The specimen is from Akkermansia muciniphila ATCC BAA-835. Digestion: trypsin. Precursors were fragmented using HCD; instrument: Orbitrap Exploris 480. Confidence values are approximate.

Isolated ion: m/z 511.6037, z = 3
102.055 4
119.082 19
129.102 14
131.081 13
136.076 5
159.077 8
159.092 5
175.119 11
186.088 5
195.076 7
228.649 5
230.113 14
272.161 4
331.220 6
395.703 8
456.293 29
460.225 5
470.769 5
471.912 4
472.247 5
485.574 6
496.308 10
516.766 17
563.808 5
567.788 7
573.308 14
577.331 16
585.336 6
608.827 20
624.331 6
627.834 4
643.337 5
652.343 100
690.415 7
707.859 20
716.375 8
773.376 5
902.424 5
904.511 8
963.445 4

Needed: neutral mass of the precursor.
Take the m/z, subtract 1.00728, multiply what remains by 3, and you get 1531.789 Da.

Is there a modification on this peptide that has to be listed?
None to report.

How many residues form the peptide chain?
Its length is 13 residues.

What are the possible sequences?
TQSALLEAMQERR (90%)

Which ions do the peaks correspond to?
immonium E (102.06), int(SA-CO) (131.08), int(SA) (159.08), y1 (175.12), b2 (230.11), int(SAL) (272.16), y2 (331.22), y6(2+) (395.70), y7(2+) (460.23), y8(2+) (516.77), y9(2+) (573.31), y10(2+) (608.83), y11-H2O(2+) (643.34), y11(2+) (652.34), y12-NH3(2+) (707.86), y12(2+) (716.38), y6-NH3 (773.38)

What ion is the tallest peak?
The peak at m/z 652.343 belongs to y11(2+), i.e. the last 11 residues (SALLEAMQERR), charge 2+.

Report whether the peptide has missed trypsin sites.
1: after R12.

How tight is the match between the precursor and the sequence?
Since the calculated m/z is 511.5998, the error works out to +7.6 ppm.

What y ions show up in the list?
y1, y2, y6, y7, y8, y9, y10, y11 and y12.